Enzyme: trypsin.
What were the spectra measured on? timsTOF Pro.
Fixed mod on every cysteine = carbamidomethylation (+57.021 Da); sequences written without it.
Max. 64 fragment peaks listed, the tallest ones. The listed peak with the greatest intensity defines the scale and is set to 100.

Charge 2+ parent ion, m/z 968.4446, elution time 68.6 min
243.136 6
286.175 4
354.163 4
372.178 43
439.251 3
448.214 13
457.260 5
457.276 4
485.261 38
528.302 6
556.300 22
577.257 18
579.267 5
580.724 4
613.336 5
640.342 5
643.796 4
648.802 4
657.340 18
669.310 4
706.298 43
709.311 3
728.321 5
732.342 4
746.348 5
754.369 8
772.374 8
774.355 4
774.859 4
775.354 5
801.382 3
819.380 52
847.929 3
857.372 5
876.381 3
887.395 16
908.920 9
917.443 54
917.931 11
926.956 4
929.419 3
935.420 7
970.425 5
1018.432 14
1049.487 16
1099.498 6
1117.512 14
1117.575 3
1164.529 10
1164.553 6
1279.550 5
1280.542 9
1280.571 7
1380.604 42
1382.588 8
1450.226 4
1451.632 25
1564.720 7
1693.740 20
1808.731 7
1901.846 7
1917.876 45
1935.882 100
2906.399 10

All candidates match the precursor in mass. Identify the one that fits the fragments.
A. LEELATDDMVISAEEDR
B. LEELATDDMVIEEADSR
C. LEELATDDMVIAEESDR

B, i.e. LEELATDDMVIEEADSR. Match counts for b and y ions: 18 for A, 20 for B and 18 for C.

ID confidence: secure
Identified fragments:
m/z 243.14: b2
m/z 286.18: internal LAT
m/z 354.16: b3-H2O
m/z 372.18: b3
m/z 448.21: y4
m/z 485.26: b4
m/z 528.30: a5
m/z 556.30: b5
m/z 577.26: y5
m/z 657.34: b6
m/z 706.30: y6
m/z 754.37: b7-H2O
m/z 772.37: b7
m/z 774.36: y14-NH3++
m/z 774.86: y14-NH3++ 13C
m/z 775.35: y14-NH3++ 13C2
m/z 801.38: y7-H2O
m/z 819.38: y7
m/z 887.40: b8
m/z 1018.43: b9
m/z 1049.49: y9
m/z 1099.50: b10-H2O
m/z 1117.51: b10
m/z 1164.53: y10
m/z 1279.55: y11
m/z 1380.60: y12
m/z 1451.63: y13
m/z 1564.72: y14
m/z 1693.74: y15
m/z 1935.88: precursor